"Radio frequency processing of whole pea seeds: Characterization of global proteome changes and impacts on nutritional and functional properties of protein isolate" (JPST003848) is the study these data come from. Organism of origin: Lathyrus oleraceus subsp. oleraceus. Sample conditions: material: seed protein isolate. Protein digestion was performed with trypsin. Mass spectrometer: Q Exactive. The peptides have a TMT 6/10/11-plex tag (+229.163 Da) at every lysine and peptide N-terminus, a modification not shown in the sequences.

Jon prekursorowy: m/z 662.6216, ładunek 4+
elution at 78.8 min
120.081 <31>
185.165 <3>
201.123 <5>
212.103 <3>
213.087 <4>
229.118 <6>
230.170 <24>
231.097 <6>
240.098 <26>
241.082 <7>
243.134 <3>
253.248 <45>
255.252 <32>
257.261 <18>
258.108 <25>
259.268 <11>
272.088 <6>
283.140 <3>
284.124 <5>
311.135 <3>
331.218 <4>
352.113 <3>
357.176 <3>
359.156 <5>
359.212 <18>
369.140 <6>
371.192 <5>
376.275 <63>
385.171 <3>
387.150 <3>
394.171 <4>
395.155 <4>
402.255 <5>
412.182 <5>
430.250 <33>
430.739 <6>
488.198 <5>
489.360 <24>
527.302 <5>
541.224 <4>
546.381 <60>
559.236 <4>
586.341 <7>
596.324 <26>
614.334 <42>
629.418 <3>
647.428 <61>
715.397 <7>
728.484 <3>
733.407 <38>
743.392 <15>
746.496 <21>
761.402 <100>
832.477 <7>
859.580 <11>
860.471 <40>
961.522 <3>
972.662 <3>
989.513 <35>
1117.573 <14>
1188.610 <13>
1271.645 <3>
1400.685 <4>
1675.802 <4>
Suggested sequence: EAPSFVEQATEQEILVTGIK
Certainty: 0.99
Chemical formula: C113[13C]8H197N25[15N]2O38; Theoretical neutral mass: 2646.4522 Da; Bonds covered: 16 of 19; Protein: ATP synthase subunit beta (KIW84_065960, A0A9D4WEE2); Organism: Pisum sativum; Neutral mass: 2646.457 Da; Order not fixed by the main ion series: T10-E13
Annotated peaks:
mz,ion
761.402,b(5)
376.275,y(1)
647.428,y(4)
546.381,y(3)
614.334,b(4)
860.471,b(6)
733.407,a(5)
989.513,b(7)
430.250,b(2)
120.081,F immonium
240.098,int. EQ-H2O
596.324,b(4)-H2O
258.108,int. EQ
489.360,y(2)
230.170,intact tag
746.496,y(5)
359.212,b(1)
743.392,b(5)-H2O
1117.573,b(8)
1188.610,b(9)
859.580,y(6)
832.477,a(6)
586.341,a(4)
369.140,int. EQE-H2O
231.097,int. TE
229.118,int. VE
359.156,int. TEQ
488.198,int. TEQE
371.192,int. QEI
402.255,a(2)
527.302,b(3)
201.123,int. VT
1400.685,b(11)-H2O
213.087,int. TE-H2O
1675.802,b(13)
331.218,a(1)
1271.645,b(10)-H2O
387.150,int. EQE
357.176,int. VEQ
243.134,int. EI
728.484,y(5)-H2O
972.662,y(7)
629.418,y(4)-H2O
961.522,a(7)